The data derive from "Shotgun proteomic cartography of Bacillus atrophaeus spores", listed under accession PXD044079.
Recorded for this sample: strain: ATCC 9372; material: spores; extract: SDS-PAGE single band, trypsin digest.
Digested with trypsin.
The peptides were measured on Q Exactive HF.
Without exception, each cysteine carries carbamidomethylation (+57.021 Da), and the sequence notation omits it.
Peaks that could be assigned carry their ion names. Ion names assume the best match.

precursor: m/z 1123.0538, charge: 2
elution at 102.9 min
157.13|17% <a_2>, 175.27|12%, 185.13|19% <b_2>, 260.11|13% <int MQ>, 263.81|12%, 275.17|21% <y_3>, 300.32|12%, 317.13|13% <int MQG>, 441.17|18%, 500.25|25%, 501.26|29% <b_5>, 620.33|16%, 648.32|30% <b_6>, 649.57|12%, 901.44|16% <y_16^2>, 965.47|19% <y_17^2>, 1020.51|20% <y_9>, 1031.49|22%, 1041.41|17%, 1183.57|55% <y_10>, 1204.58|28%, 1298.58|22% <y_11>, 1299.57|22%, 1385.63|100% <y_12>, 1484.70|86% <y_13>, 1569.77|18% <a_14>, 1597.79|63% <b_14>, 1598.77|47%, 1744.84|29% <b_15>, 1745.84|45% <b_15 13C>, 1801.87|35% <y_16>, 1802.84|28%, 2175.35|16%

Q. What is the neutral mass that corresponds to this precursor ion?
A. Mass (neutral) 2244.093 Da, computed as (m/z − 1.00728) × 2.

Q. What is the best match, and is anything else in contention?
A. ALMQGFIVSDYSERFPEGAK [99%]

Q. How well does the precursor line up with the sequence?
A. Theory gives m/z 1123.0515; the error is then +2.0 ppm.

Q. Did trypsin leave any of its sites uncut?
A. 1 found, after R14.